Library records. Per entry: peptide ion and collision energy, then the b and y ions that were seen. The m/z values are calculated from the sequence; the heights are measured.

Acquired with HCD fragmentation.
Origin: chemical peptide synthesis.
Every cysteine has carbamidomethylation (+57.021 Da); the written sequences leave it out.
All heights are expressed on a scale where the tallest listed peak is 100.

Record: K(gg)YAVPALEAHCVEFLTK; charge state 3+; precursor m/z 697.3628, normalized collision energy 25
"136.07","5" [immonium Y]
"147.11","9" [y1]
"248.16","10" [y2]
"361.24","3" [y3]
"406.21","18" [b2]
"477.25","12" [b3]
"493.77","3" [b8++]
"508.31","5" [y4]
"517.26","8" [y8++]
"552.78","10" [y9++]
"576.31","20" [b4]
"597.82","5" [b10++]
"617.30","2" [y10++]
"637.36","2" [y5]
"673.84","5" [y11++]
"677.83","3" [b11++]
"709.36","3" [y12++]
"727.37","2" [b12++]
"736.42","5" [y6]
"744.40","7" [b6]
"757.89","100" [y13++]
"791.89","6" [b13++]
"807.42","28" [y14++]
"842.94","86" [y15++]
"857.49","4" [b7]
"865.42","8" [b14++]
"896.45","12" [y7]
"921.96","9" [b15++]
"924.47","23" [y16++]
"972.49","4" [b16++]
"986.53","3" [b8]
"1033.51","11" [y8]
"1057.57","4" [b9]
"1104.55","5" [y9]
"1233.59","4" [y10]
"1514.77","2" [y13]

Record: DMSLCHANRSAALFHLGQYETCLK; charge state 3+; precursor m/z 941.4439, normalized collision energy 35
"147.11","39" [y1]
"247.07","21" [b2]
"260.20","26" [y2]
"334.11","27" [b3]
"420.23","30" [y3]
"521.28","34" [y4]
"543.23","5" [b9++]
"586.75","14" [b10++]
"622.27","40" [b11++]
"624.81","22" [y10++]
"650.32","14" [y5]
"657.79","100" [b12++]
"714.33","57" [b13++]
"744.28","5" [b6]
"787.86","31" [b14++]
"813.38","16" [y6]
"815.32","5" [b7]
"856.39","29" [b15++]
"912.94","17" [b16++]
"941.44","60" [y7]
"998.46","70" [y8]
"1005.48","16" [b18++]
"1040.03","5" [y18++]
"1111.55","39" [y9]
"1151.53","13" [b20++]
"1188.57","8" [y20++]
"1243.53","6" [b11]
"1248.60","15" [y10]
"1314.57","7" [b12]
"1395.67","5" [y11]
"1427.65","5" [b13]
"1574.72","5" [b14]

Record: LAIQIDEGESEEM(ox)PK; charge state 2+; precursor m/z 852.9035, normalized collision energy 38
"147.11","14" [y1]
"185.13","100" [b2]
"244.17","91" [y2]
"298.21","33" [b3]
"391.20","33" [y3]
"426.27","20" [b4]
"520.24","18" [y4]
"526.22","6" [y9++]
"539.36","2" [b5]
"649.29","6" [y5]
"736.32","17" [y6]
"865.36","3" [y7]
"922.38","14" [y8]
"1051.42","7" [y9]
"1166.45","14" [y10]
"1279.54","6" [y11]
"1407.59","1" [y12]

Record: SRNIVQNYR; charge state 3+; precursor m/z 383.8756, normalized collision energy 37
"175.12","77" [y1]
"244.14","23" [b2]
"338.18","12" [y2]
"358.18","100" [b3]
"452.23","26" [y3]
"471.27","68" [b4]
"570.34","10" [b5]
"580.28","49" [y4]
"679.35","7" [y5]

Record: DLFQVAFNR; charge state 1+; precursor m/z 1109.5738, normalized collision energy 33
"175.12","29" [y1]
"229.12","12" [b2]
"289.16","5" [y2]
"376.19","25" [b3]
"436.23","7" [y3]
"504.25","40" [b4]
"507.27","12" [y4]
"603.31","24" [b5]
"606.34","7" [y5]
"674.35","17" [b6]
"734.39","5" [y6]
"821.42","4" [b7]
"881.46","5" [y7]
"994.55","100" [y8]

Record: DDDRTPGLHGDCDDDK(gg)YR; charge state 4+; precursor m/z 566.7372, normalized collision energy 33
"175.12","28" [y1]
"231.06","6" [b2]
"290.66","3" [y3++]
"338.18","100" [y2]
"348.18","6" [y4++]
"379.16","3" [b7++]
"465.52","3" [y10+++]
"502.19","6" [b4]
"504.23","14" [b9++]
"532.74","7" [b10++]
"543.22","4" [y7++]
"580.32","30" [y3]
"590.25","32" [b11++]
"600.73","3" [y8++]
"603.24","13" [b5]
"670.27","35" [b12++]
"695.35","31" [y4]
"697.77","6" [y10++]
"727.78","54" [b13++]
"757.31","20" [b7]
"785.30","35" [b14++]
"810.37","12" [y5]
"842.81","22" [b15++]
"870.40","48" [b8]
"1007.45","14" [b9]
"1179.50","3" [b11]
"1200.46","4" [y8]

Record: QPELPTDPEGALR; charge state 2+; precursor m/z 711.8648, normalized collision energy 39
"175.12","16" [y1]
"226.12","2" [b2]
"288.20","1" [y2]
"321.68","1" [y6++]
"355.16","9" [b3]
"416.26","16" [y4]
"468.25","2" [b4]
"478.25","2" [y9++]
"642.36","100" [y6]
"757.38","5" [y7]
"858.43","5" [y8]
"955.48","26" [y9]
"1068.57","3" [y10]
"1197.61","5" [y11]

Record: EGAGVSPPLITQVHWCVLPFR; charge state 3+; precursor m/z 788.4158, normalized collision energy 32
"175.12","6" [y1]
"187.07","10" [b2]
"258.11","3" [b3]
"315.13","11" [b4]
"414.20","6" [b5]
"419.24","22" [y3]
"501.23","3" [b6]
"532.32","7" [y4]
"557.78","3" [y8++]
"631.39","3" [y5]
"721.87","7" [y11++]
"778.41","7" [y12++]
"791.42","14" [y6]
"834.96","5" [y13++]
"883.48","30" [y14++]
"932.01","100" [y15++]
"975.52","30" [y16++]
"977.50","20" [y7]
"1053.57","2" [y18++]
"1114.56","29" [y8]
"1213.63","10" [y9]
"1341.69","7" [y10]
"1442.74","17" [y11]
"1555.82","3" [y12]

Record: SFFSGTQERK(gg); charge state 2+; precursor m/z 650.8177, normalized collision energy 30
"235.11","64" [b2]
"261.16","4" [y1]
"382.18","12" [b3]
"388.21","2" [y5++]
"416.72","4" [y6++]
"417.26","7" [y2]
"460.23","8" [y7++]
"469.21","4" [b4]
"533.77","26" [y8++]
"546.30","11" [y3]
"607.30","3" [y9++]
"674.36","18" [y4]
"775.41","18" [y5]
"832.43","59" [y6]
"919.46","100" [y7]
"1040.48","2" [b9]
"1066.53","53" [y8]